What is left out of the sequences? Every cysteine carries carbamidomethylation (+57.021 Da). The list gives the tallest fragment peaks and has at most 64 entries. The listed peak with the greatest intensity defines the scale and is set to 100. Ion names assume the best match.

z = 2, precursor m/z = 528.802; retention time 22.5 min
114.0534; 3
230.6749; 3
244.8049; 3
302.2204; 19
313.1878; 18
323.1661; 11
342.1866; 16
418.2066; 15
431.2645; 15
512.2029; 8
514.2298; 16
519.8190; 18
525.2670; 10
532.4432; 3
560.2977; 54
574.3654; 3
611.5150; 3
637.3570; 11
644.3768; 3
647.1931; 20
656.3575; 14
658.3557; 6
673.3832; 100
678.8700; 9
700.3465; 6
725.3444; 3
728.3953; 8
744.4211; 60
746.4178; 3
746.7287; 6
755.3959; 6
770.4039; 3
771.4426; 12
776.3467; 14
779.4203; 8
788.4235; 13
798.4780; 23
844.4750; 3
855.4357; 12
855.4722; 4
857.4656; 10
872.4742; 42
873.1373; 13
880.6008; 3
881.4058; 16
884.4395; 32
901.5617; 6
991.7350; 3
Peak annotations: 302.22 [y2 +LR(me)], 431.26 [y3 +E], 560.30 [y4 +E], 673.38 [y5 +L], 744.42 [y6 +A], 872.47 [y7 +Q], 313.19 [b3 +ALQ], 755.40 [b7], 656.36 [y5-NH3], 855.47 [y7-NH3]
ID: ALQALEELR(me) (65%); ALQALEE(me)LR (20%)
Protein's organism: Homo sapiens | Measured neutral mass: 1055.589 Da

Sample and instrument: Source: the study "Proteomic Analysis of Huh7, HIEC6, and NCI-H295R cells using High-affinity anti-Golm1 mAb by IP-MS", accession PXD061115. The sample material stems from Homo sapiens. Sample details: strain: HIEC-6; treatment: control IgG pull-down; extract: immunoprecipitation. Enzyme: trypsin. Instrument: Bruker Daltonics timsTOF series.